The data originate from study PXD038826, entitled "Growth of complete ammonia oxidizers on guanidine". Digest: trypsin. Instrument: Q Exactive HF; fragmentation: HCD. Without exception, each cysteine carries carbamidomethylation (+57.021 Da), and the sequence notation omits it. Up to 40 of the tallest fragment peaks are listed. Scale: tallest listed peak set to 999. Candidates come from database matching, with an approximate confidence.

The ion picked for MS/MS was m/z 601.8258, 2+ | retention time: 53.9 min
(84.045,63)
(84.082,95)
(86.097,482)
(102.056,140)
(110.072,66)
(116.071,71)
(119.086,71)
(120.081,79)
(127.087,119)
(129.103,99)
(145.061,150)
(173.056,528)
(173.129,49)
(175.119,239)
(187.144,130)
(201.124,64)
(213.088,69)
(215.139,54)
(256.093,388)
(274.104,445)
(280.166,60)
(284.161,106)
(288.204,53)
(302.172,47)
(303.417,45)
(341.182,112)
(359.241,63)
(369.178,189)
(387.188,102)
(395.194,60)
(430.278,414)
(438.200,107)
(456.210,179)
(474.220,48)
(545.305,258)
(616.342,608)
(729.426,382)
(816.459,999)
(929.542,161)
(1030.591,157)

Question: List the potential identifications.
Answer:
1. [Carbamyl]-ETLSLADAALR (90%)

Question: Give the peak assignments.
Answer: 84.045 immonium E-H2O | 86.097 immonium L/I | 102.056 immonium E | 145.061 a1 | 173.056 b1 | 173.129 LS-CO internal | 175.119 y1 | 187.144 TL-CO internal | 201.124 LS internal | 215.139 TL internal | 256.093 b2-H2O | 274.104 b2 | 284.161 TLS-H2O internal | 288.204 y2 | 302.172 TLS internal | 359.241 y3 | 369.178 b3-H2O | 387.188 b3 | 430.278 y4 | 456.210 b4-H2O | 474.220 b4 | 545.305 y5 | 616.342 y6 | 729.426 y7 | 816.459 y8 | 929.542 y9 | 1030.591 y10